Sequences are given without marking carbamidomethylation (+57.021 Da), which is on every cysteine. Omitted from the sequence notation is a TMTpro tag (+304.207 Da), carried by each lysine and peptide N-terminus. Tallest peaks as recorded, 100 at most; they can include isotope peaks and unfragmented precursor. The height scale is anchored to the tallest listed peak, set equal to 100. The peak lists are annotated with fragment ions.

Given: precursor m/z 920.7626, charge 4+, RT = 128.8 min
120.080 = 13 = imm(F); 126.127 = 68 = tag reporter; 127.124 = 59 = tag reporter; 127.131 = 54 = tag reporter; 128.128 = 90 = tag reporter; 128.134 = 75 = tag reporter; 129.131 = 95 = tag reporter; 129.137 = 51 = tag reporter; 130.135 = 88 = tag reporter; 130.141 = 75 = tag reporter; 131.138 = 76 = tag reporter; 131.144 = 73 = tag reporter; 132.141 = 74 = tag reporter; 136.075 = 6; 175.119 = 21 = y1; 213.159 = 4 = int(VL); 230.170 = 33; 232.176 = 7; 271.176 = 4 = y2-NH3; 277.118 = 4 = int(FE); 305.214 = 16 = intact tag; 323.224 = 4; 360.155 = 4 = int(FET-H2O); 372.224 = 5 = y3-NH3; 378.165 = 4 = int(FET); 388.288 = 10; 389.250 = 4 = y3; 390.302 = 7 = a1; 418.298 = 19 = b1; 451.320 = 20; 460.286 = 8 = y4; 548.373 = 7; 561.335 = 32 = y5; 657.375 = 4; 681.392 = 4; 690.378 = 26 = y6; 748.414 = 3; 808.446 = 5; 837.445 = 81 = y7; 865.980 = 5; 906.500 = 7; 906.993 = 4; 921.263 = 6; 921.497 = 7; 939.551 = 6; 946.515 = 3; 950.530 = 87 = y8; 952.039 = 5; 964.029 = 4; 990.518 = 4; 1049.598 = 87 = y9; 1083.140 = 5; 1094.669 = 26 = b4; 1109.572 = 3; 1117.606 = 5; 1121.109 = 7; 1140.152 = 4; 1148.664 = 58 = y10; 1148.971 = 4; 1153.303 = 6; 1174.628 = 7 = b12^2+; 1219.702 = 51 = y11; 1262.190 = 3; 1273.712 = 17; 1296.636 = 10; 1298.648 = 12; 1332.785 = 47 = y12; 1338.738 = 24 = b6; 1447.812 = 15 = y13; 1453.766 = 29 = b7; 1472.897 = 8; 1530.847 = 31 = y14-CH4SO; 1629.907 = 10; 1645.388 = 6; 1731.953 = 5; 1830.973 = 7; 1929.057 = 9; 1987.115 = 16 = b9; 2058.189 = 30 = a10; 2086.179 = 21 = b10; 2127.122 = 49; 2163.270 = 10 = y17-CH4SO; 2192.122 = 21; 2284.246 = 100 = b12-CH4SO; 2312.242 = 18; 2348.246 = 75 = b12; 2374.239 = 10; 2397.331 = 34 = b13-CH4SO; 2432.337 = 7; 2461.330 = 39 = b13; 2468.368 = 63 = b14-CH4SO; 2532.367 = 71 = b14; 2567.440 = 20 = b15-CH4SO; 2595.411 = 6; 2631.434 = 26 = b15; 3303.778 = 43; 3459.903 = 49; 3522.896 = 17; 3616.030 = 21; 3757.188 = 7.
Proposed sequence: IKEDEDDKTVM(ox)DLAVVLFETATLR
ID confidence: 99%
Mods: oxidation on M11 | Monoisotopic mass: 3679.0212 Da | Mass error: +0.0 ppm | Intensity explained: 80% | Cleavages seen: 18 of 23 | Neutral mass: 3679.021 Da

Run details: The material is from Mus musculus. Sample conditions: material: chondrocytes; extract: total protein (unenriched); fraction: 08. Digestion protease: trypsin. The instrument was Orbitrap Fusion Lumos.